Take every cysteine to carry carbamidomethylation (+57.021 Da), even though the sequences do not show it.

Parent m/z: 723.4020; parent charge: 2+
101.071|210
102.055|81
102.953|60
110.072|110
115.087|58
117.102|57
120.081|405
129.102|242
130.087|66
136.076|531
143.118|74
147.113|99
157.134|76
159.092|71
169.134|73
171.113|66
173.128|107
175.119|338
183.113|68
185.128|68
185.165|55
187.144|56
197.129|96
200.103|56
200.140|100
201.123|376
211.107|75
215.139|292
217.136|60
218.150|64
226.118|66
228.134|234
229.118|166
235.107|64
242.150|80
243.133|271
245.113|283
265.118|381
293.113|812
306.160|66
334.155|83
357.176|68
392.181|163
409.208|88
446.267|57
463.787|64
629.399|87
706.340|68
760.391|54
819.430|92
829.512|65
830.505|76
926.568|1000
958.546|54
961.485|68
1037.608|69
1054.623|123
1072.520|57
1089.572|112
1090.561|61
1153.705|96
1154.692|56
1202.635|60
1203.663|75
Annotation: Q immonium at 101.071, E immonium at 102.055, Y immonium at 136.076, SI-28 internal at 173.128, y1 at 175.119, SI-18 internal at 183.113, VQ-28 internal at 200.140, SI internal at 201.123, EV-18 internal at 211.107, QP internal at 226.118, VQ internal at 228.134, EV internal at 229.118, a2 at 265.118, b2 at 293.113, EVQ internal at 357.176, b3 at 392.181, y8^2 at 463.787, y5 at 629.399, y7 at 829.512, y8 at 926.568, y9-17 at 1037.608, y9 at 1054.623
Candidate: YEVQPSILLLDR
Probability: 99%
PTMs: none | Monoisotopic mass: 1444.7926 Da | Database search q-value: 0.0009 | Measured neutral mass: 1444.789 Da | Stretches of unproven order: Y1-E2, S6-I7, L8-D11

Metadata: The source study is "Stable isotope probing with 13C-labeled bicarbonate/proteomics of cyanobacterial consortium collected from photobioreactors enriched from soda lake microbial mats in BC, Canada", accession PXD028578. Experimental condition: organism: cyanobacterial consortium (Candidatus Phormidium alkaliphilum with heterotrophic bacteria); material: cell pellet; treatment: 13C-bicarbonate (2% 13C); setting: stirred photobioreactor, 16:8 h light:dark. The protease used was trypsin. The spectra come from Q Exactive, and fragmentation was by HCD.